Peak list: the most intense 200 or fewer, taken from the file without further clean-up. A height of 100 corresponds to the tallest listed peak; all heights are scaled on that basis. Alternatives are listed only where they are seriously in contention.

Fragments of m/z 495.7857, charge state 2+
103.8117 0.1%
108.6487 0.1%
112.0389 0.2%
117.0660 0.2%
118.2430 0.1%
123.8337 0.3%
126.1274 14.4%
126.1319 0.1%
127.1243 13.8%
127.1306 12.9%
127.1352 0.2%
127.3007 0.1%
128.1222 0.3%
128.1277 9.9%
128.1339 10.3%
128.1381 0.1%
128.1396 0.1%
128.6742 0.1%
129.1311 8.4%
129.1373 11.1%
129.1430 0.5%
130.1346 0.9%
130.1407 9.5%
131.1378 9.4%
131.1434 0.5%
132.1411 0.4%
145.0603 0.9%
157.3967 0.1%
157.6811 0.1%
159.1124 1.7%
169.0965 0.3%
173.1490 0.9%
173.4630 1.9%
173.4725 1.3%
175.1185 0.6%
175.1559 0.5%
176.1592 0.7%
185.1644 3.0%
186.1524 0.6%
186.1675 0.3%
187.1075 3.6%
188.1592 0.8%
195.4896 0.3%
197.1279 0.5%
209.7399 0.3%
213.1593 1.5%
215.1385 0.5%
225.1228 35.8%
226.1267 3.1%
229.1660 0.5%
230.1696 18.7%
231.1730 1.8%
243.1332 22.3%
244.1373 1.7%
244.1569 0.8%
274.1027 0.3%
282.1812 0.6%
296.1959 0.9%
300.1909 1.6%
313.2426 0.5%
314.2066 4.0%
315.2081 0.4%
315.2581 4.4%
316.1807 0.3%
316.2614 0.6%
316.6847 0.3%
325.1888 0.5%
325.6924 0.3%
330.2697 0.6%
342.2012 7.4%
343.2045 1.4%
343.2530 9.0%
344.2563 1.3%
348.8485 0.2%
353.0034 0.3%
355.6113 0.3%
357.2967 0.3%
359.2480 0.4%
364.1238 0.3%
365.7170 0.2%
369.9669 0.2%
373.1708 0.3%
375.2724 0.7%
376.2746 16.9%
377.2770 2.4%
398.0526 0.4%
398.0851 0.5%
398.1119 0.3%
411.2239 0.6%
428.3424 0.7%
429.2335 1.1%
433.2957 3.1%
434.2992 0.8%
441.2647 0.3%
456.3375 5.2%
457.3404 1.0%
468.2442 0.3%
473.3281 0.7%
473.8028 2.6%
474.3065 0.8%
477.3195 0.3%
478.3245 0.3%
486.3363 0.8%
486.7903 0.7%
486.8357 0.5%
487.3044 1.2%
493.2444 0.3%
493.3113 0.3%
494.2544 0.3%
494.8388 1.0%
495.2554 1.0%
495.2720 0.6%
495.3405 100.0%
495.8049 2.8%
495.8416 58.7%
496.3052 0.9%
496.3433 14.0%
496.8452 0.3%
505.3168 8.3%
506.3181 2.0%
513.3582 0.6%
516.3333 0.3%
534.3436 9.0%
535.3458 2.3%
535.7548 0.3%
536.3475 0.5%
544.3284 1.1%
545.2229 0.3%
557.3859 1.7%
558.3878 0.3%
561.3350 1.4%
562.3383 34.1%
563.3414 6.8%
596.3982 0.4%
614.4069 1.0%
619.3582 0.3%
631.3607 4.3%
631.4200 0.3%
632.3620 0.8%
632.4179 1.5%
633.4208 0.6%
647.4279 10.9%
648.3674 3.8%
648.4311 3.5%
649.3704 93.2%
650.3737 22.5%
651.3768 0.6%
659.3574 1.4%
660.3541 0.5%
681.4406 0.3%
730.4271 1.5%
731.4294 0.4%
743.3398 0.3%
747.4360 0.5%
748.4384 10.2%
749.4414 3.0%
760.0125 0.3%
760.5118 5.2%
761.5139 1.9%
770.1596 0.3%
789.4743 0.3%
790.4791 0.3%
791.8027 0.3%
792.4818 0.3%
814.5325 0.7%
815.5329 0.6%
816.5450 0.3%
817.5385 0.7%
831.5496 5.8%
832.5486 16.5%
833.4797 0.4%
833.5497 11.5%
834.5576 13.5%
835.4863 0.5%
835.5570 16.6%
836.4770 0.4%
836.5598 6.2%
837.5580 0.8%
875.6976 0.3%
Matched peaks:
- y1, 376.27
- y2, 505.32
- y3, 562.34
- y4, 649.37
- y4++, 325.19
- y5, 748.44
- b2, 243.13
- b3, 342.20
- b4, 429.23
- y1-NH3, 359.25
- y2-H2O, 487.30
- y3-H2O, 544.33
- y4-H2O, 631.36
- y4-H2O++, 316.18
- y5-H2O, 730.43
- y5-H2O++, 365.72
- b2-H2O, 225.12
- b4-H2O, 411.22
- b5-H2O, 468.24
- a2, 215.14
- a3, 314.21
- internal-SG-CO, 117.07
- internal-SG, 145.06
- internal-VS-CO, 159.11
- internal-VS-H2O, 169.10
- internal-LV-CO, 185.16
- internal-VS, 187.11
- internal-LV, 213.16
- internal-SGE, 274.10
- internal-LVS-H2O, 282.18
- internal-LVS, 300.19
- internal-VSGE, 373.17
- tag ion, 230.17
- reporter ion, 126.13
- reporter ion, 126.13
- reporter ion, 127.12
- reporter ion, 127.13
- reporter ion, 127.14
- reporter ion, 128.12
- reporter ion, 128.13
- reporter ion, 128.13
- reporter ion, 128.14
- reporter ion, 128.14
- reporter ion, 129.13
- reporter ion, 129.14
- reporter ion, 129.14
- reporter ion, 130.13
- reporter ion, 130.14
- reporter ion, 131.14
- reporter ion, 131.14
- reporter ion 13C, 132.14
- internal-LV-CO 13C, 186.17
- b2-H2O 13C, 226.13
- tag ion 13C, 231.17
- b2 13C, 244.14
- a3 13C, 315.21
- y4++ 13C, 325.69
- b3 13C, 343.20
- y1 13C, 377.28
- y2 13C, 506.32
- y3 13C, 563.34
- y4-H2O 13C, 632.36
- y4 13C, 650.37
- y4 13C2, 651.38
- y5-H2O 13C, 731.43
- y5 13C, 749.44
Match: (ac)-SLVSGEK(tmt), 0.99
Modifications: acetylation on the N-terminus and a TMT 6/10/11-plex tag on K7
Elemental formula: C40[13C]4H76N9[15N]O15
Calculated monoisotopic mass: 989.5596 Da
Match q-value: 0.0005
Protein: Putative ribosomal protein (CTHT_0026460, G0S6J7)
Protein's organism: Chaetomium thermophilum

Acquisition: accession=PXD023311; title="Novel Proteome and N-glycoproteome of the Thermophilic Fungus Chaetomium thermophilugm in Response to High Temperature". Material from Thermochaetoides thermophila was analysed. Conditions of this sample: strain: CGMCC 3.17990; material: mycelium; medium: CCM medium; time: 3 days growth; temperature: 30, 50 and 55 °C mixed in one TMT set; fraction: 7. The sample was digested using trypsin. Fragmentation by HCD; spectra measured on Q Exactive Plus.